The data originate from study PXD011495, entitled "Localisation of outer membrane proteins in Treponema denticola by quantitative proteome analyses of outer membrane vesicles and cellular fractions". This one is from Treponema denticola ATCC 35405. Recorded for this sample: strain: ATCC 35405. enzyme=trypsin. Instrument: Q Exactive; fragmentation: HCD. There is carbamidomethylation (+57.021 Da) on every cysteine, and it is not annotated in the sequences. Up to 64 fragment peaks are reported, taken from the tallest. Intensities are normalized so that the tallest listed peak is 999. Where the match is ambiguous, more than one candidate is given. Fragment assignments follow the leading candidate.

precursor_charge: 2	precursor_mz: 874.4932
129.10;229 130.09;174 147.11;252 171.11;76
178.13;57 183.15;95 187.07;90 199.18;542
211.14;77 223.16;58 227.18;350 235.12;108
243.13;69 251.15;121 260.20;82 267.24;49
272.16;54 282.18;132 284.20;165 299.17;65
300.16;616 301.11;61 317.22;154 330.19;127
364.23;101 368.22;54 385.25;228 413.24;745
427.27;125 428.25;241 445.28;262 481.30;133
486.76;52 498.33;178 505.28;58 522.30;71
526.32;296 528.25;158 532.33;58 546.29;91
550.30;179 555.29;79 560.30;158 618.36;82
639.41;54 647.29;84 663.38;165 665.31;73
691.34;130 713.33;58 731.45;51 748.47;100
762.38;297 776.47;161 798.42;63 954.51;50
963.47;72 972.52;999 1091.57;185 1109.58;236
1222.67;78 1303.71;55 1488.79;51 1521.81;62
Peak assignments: 147.11 (y1 +K), 260.20 (y2 +L), 317.22 (y3 +G), 445.28 (y4 +Q), 560.30 (y5 +D), 691.34 (y6 +M), 762.38 (y7 +A), 972.52 (y9 +PI), 486.76 (y9++), 1109.58 (y10 +H), 555.29 (y10++), 1222.67 (y11 +I), 1521.81 (y14 +GEL), 227.18 (b2 +II), 284.20 (b3 +G), 413.24 (b4 +E), 526.32 (b5 +L), 639.41 (b6 +I), 776.47 (b7 +H), 1303.71 (b12), 1488.79 (b14 +QG), 129.10 (y1-H2O), 130.09 (y1-NH3), 427.27 (y4-H2O), 428.25 (y4-NH3), 954.51 (y9-H2O), 1091.57 (y10-H2O), 546.29 (y10-H2O++), 199.18 (a2), 385.25 (a4), 498.33 (a5), 748.47 (a7), 171.11 (int IG), 183.15 (int PI-CO), 187.07 (int GE), 211.14 (int PI), 223.16 (int IH-CO), 235.12 (int HP), 243.13 (int EL), 251.15 (int IH), 282.18 (int PIA), 299.17 (int QGL), 300.16 (int IGE), 301.11 (int DQG), 364.23 (int LIH), 528.25 (int PIAMD)
Proposed sequence: IIGELIHPIAMDQGLK
Posterior probability: 99%
Close rivals: n/a
Molecular formula: C79H134N20O22S
Theoretical neutral mass: 1746.9702 Da
Mass error: +0.9 ppm
Backbone bonds with an ion: 13 of 15
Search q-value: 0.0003
Protein's organism: Treponema denticola
Precursor neutral mass: 1746.972 Da